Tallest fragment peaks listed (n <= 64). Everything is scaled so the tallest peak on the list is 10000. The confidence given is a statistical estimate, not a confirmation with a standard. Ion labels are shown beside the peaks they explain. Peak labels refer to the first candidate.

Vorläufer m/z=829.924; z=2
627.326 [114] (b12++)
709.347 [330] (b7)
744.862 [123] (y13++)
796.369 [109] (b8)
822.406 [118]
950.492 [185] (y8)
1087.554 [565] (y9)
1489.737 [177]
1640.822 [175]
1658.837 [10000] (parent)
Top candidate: GLC[+57.0215]GAIHSSVAK[+72.0211]QMK
Confidence: 35%

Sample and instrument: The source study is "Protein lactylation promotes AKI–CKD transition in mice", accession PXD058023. Organism of origin: Mus musculus. Protein cleavage by trypsin. Instrument = timsTOF Pro. The software merged each recognised isotope cluster into one peak at charge 1.